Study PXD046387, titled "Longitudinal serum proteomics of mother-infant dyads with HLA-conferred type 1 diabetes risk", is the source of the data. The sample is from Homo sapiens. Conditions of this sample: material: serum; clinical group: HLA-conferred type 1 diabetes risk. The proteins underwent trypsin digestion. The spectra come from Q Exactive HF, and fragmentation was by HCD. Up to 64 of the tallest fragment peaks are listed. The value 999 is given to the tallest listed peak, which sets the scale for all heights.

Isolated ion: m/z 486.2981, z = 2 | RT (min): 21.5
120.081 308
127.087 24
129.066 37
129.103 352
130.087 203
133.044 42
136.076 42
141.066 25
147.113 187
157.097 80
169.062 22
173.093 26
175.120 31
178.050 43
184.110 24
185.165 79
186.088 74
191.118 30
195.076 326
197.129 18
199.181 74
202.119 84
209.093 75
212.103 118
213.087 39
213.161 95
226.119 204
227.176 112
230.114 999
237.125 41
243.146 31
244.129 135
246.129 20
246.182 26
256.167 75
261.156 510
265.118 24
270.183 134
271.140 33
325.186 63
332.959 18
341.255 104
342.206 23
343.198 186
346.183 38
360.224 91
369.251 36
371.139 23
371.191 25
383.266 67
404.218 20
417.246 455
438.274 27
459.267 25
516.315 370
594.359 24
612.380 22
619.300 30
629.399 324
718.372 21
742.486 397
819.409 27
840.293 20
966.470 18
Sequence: TQILVGVNK - 0.99
Modified residues: none | Molecular formula: C43H78N12O13 | Monoisotopic mass: 970.5811 Da | Mass error: +0.5 ppm | Intensity explained: 74% | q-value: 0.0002 | From protein: Cholinesterase (BCHE, P06276) | Measured neutral mass: 970.582 Da | Order not fixed by the main ion series: T1-Q2
Annotation:
m/z 129.103: y1-18
m/z 130.087: y1-17
m/z 147.113: y1
m/z 157.097: int(VG)
m/z 185.165: int(LV-28)
m/z 199.181: int(IL-28)
m/z 202.119: a2
m/z 212.103: b2-18
m/z 213.087: b2-17
m/z 213.161: int(LV)
m/z 227.176: int(IL)
m/z 230.114: b2
m/z 243.146: y2-18
m/z 244.129: y2-17
m/z 256.167: int(VGV)
m/z 261.156: y2
m/z 270.183: int(LVG)
m/z 271.140: int(GVN)
m/z 325.186: b3-18
m/z 343.198: b3
m/z 360.224: y3
m/z 369.251: int(LVGV)
m/z 383.266: int(ILVG)
m/z 417.246: y4
m/z 438.274: b4-18
m/z 516.315: y5
m/z 594.359: b6-18
m/z 629.399: y6
m/z 742.486: y7